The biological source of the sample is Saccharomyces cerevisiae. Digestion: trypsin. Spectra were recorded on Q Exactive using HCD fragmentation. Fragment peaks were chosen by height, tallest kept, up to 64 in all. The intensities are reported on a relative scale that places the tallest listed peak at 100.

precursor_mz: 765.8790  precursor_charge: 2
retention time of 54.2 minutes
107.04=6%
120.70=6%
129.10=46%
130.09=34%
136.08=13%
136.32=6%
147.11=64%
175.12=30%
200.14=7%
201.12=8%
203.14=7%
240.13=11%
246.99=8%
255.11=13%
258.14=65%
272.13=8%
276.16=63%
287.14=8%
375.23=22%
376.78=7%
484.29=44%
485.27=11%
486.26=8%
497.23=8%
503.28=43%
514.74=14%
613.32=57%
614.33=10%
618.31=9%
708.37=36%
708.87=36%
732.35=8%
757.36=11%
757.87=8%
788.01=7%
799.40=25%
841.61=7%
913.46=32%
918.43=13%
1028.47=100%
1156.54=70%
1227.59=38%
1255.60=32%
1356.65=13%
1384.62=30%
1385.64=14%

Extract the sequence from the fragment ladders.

The neutral mass of the precursor (m/z 765.8790, 2+) is 1529.743 Da.

The y series is read from the C-terminus and starts from water plus a proton (19.018):
y1 147.11: +128.09 = K
y2 276.16: +129.05 = E
y3 375.23: +99.07 = V
y4 503.28: +128.05 = Q
y5 618.31: +115.03 = D
y6 732.35: +114.04 = N
y7 918.43: +186.08 = W
How far from the last y ion to MH+? 612.32 = an unresolved gap

b ions in order from the N-terminus, measured from a proton (1.007):
b2 272.13: +271.12 = tentatively D + R, order unknown
b4 484.29: +212.16 = tentatively L/I + V, order unknown
b5 613.32: +129.03 = E
b6 799.40: +186.08 = W
b7 913.46: +114.06 = N
b8 1028.47: +115.01 = D
b9 1156.54: +128.07 = Q
b10 1255.60: +99.06 = V
MH+ less water exceeds the last b ion by 257.14, corresponding to tentatively E + K, or R + T, order unknown

These steps get as far as (271.12 Da)(212.16 Da)EWNDQVEK, leaving the gaps open.

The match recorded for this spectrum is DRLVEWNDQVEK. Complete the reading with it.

271.12 = DR (calculated 271.128)
212.16 = LV (calculated 212.152)
Peptide mass: 1529.747 Da (calculated).

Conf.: almost certain, 99%
Assignments: 129.10 -> y1-H2O+; 130.09 -> y1-NH3+; 147.11 -> y1+; 255.11 -> b2-NH3+; 258.14 -> y2-H2O+; 272.13 -> b2+; 276.16 -> y2+; 375.23 -> y3+; 484.29 -> b4+; 485.27 -> y4-H2O+; 486.26 -> y4-NH3+; 503.28 -> y4+; 514.74 -> b8++; 613.32 -> b5+; 618.31 -> y5+; 708.37 -> y11++; 708.87 -> y11++ 13C; 732.35 -> y6+; 757.36 -> p-NH3++; 799.40 -> b6+; 913.46 -> b7+; 918.43 -> y7+; 1028.47 -> b8+; 1156.54 -> b9+; 1255.60 -> b10+